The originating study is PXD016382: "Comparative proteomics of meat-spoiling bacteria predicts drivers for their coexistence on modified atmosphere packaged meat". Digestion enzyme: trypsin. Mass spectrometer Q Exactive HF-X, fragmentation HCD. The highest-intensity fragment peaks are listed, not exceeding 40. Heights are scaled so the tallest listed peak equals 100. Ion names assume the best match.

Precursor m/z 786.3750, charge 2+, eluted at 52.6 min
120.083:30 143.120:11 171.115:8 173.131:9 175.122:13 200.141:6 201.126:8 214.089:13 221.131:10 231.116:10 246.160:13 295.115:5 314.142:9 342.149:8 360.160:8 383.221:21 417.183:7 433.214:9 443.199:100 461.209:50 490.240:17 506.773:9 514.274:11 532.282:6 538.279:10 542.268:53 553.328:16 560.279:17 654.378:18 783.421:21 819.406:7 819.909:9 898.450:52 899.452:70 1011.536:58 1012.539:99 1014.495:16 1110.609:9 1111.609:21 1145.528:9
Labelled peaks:
120.083,immonium F
295.115,b(2)
490.240,y(4)
Possible sequences:
* FM(+15.99)AQIDFGGVPMDK (0.55)
* something else (0.45)
Measured neutral mass: 1570.735 Da